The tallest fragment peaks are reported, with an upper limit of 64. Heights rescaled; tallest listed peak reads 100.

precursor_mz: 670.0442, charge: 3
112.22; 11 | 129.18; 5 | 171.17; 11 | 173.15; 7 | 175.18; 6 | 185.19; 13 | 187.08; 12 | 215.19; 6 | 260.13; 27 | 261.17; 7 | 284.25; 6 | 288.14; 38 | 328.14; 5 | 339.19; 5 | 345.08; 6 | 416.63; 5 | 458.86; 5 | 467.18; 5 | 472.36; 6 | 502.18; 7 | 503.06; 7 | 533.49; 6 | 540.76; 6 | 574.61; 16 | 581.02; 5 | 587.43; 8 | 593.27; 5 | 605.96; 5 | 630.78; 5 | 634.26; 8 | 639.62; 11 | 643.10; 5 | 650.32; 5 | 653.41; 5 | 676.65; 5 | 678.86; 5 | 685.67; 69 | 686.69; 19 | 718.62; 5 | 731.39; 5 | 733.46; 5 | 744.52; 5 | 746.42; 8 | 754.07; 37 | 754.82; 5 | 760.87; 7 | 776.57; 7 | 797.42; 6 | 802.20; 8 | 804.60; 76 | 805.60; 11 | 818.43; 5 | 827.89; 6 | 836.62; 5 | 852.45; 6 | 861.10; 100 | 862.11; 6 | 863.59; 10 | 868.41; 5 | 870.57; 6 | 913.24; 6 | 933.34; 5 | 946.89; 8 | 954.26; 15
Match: TWITHPVRADIMTVLVR
Conf.: high, 99%
Calculated mass: 2007.1088 Da; Intensity explained: 53%; Neutral mass: 2007.111 Da; Residues whose order the peaks leave open: P6-M12, T13-V16
Labelled peaks: y1 (175.18) | a2 (260.13) | b2 (288.14) | b4 (502.18) | y15^3+ (574.61) | y5 (587.43) | y12^2+ (685.67) | y13^2+ (754.07) | y14^2+ (804.60) | y15^2+ (861.10) | y16^2+ (954.26)

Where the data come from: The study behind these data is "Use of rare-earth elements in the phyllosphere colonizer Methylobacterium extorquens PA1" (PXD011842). Species of origin: Methylorubrum extorquens PA1. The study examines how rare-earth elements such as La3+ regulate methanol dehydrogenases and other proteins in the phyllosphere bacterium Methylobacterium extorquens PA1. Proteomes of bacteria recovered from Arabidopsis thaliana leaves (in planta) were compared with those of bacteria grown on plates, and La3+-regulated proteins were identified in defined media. Experimental condition: strain: PA1; material: bacterial cells. Proteins were cut into peptides with trypsin. Precursors were fragmented using HCD; instrument: Orbitrap Fusion. The fragment scans are low resolution (about ±0.5 m/z).